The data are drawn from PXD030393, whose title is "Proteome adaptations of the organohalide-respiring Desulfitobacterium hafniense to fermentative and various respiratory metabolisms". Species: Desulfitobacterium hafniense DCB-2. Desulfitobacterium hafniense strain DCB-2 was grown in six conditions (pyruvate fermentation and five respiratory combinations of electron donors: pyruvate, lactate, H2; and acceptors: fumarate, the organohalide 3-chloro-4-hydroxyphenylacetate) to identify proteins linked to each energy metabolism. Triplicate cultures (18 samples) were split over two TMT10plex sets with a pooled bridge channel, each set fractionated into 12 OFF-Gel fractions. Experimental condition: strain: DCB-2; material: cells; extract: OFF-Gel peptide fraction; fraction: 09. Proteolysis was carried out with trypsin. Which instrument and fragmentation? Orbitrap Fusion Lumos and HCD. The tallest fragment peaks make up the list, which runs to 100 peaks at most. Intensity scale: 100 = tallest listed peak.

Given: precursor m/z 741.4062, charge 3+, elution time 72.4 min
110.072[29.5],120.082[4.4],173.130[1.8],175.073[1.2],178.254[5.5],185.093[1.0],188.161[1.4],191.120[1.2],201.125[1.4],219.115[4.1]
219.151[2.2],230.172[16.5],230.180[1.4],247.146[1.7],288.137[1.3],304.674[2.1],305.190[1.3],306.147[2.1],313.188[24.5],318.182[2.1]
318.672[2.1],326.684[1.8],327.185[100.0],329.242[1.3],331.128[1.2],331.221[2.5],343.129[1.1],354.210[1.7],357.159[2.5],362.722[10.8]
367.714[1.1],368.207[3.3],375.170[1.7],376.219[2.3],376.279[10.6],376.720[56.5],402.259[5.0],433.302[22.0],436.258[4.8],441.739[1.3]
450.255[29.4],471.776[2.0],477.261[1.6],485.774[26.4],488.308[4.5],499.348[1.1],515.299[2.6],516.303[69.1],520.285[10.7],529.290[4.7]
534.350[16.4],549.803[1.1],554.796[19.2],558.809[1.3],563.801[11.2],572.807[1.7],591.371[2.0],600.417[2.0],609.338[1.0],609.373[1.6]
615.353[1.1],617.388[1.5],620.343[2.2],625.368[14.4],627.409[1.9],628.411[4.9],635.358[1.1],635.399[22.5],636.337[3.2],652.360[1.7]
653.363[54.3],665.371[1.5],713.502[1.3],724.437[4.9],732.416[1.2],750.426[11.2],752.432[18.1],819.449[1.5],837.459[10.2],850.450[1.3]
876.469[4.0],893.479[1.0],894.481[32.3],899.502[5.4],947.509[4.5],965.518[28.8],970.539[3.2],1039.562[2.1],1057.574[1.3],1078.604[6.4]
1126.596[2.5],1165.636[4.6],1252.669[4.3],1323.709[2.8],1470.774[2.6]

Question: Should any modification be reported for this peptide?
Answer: Yes. Mods: a TMT 6/10/11-plex tag on the N-terminus and a TMT 6/10/11-plex tag on K18.

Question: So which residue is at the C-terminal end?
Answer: K (lysine).

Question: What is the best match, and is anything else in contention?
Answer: [TMT6plex]-TANHVFASSLAGSDTTGK[TMT6plex] - 99%

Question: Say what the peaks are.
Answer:
| m/z | ion |
|---|---|
| 110.07 | Imm-H |
| 120.08 | Imm-F |
| 173.13 | internal SL-CO |
| 175.07 | internal SS |
| 191.12 | internal FA-CO |
| 201.13 | internal SL |
| 219.12 | internal FA |
| 219.15 | internal VF-CO |
| 230.17 | whole tag |
| 247.15 | internal VF |
| 288.14 | internal FAS-H2O |
| 306.15 | internal FAS |
| 318.18 | b4-H2O^2 |
| 318.67 | b4-NH3^2 |
| 327.19 | b4^2 |
| 331.13 | internal AGSD |
| 331.22 | b1 |
| 367.71 | b5-H2O^2 |
| 368.21 | b5-NH3^2 |
| 376.28 | y1 |
| 376.72 | b5^2 |
| 402.26 | b2 |
| 433.30 | y2 |
| 441.74 | b6-NH3^2 |
| 450.26 | b6^2 |
| 477.26 | b7-NH3^2 |
| 485.77 | b7^2 |
| 488.31 | a3 |
| 516.30 | b3 |
| 520.29 | b8-H2O^2 |
| 529.29 | b8^2 |
| 534.35 | y3 |
| 563.80 | b9-H2O^2 |
| 572.81 | b9^2 |
| 617.39 | y4-H2O |
| 620.34 | b10-H2O^2 |
| 625.37 | a4 |
| 635.36 | b4-H2O |
| 635.40 | y4 |
| 636.34 | b4-NH3 |
| 653.36 | b4 |
| 724.44 | a5 |
| 732.42 | y5-H2O |
| 750.43 | y5 |
| 752.43 | b5 |
| 819.45 | y6-H2O |
| 837.46 | y6 |
| 876.47 | y7-H2O |
| 894.48 | y7 |
| 899.50 | b6 |
| 947.51 | y8-H2O |
| 965.52 | y8 |
| 970.54 | b7 |
| 1039.56 | b8-H2O |
| 1057.57 | b8 |
| 1078.60 | y9 |
| 1126.60 | b9-H2O |
| 1165.64 | y10 |
| 1252.67 | y11 |
| 1323.71 | y12 |
| 1470.77 | y13 |

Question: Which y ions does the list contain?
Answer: y1, y2, y3, y4, y5, y6, y7, y8, y9, y10, y11, y12 and y13.